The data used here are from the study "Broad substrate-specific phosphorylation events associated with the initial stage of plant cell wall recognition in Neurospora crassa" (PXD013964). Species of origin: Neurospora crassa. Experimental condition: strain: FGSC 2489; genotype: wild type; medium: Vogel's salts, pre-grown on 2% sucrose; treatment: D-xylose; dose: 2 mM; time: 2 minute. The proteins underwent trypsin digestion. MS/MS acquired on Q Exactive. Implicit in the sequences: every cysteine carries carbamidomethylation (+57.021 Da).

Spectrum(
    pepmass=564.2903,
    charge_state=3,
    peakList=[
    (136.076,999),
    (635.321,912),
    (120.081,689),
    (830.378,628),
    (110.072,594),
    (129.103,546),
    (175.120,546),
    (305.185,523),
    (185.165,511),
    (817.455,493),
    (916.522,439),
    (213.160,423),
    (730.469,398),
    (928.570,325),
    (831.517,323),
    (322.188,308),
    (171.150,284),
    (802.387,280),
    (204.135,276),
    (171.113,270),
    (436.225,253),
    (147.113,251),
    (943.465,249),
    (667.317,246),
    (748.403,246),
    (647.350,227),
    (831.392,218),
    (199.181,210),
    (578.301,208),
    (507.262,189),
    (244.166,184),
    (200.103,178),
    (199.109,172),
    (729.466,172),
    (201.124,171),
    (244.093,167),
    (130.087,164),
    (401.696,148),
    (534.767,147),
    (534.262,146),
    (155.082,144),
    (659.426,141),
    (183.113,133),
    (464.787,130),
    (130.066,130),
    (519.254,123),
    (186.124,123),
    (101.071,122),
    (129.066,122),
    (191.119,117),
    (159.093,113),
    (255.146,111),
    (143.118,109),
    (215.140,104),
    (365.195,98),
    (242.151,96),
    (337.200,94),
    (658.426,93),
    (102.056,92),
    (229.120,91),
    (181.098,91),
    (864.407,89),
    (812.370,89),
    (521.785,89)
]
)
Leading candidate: GVAHSTGGYLLGAAMTGK [confident]
Molecular formula: C73H119N21O23S | Calculated mass: 1689.8508 Da | Precursor error: -1.0 ppm | Explained intensity: 44% | Protein match: Acetyl-coenzyme A synthetase (acu-5, P16929) | Location: 289-306 | Taxon: Neurospora crassa | Order not fixed by the main ion series: G1-H4, S5-G8
Explained peaks: Imm-H (110.072); a2 (129.103); y1-NH3 (130.087); Imm-Y (136.076); y1 (147.113); y2-H2O (186.124); internal GAA (200.103); y2 (204.135); internal LGA (242.151); y3 (305.185); a4 (337.200); b4 (365.195); y4 (436.225); y5 (507.262); y6 (578.301); y7 (635.321); b8 (667.317); y8 (748.403); a9 (802.387); b9-H2O (812.370); b9 (830.378); b10 (943.465)